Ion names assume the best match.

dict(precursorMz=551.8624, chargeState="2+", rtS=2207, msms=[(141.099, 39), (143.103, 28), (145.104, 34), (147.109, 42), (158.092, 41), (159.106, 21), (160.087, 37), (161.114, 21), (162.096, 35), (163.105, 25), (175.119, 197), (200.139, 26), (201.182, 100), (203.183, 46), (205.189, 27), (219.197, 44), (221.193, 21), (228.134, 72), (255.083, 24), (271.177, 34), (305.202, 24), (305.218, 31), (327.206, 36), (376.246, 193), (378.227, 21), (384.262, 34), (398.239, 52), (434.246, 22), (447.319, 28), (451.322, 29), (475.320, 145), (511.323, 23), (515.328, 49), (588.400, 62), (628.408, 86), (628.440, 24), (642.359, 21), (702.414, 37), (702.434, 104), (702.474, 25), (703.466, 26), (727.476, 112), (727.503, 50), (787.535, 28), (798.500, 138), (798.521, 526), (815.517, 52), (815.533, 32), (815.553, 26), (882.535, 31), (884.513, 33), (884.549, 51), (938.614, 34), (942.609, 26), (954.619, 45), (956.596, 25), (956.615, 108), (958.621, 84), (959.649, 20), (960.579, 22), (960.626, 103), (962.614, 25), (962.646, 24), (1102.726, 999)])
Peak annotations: 1102.726 is p, 175.119 is y1, 376.246 is b1, 475.320 is b2, 798.500 is b5-NH3, 727.476 is y6, 702.434 is b4, 628.408 is y5, 588.400 is b3, 515.328 is y4, 158.092 is y1-NH3, 384.262 is y3-NH3, 271.177 is y2-NH3, 815.533 is b5, 787.535 is a5, 447.319 is a2
Suggested sequence: [+304.2054]-AVLNLLR
Conf.: strong
Next best: [+304.2054]-AVINLLR (very weak)
Residues whose order the peaks leave open: none

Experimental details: Species of origin: Mus musculus. Protease: trypsin. Mass spectrometer used: TripleTOF 5600.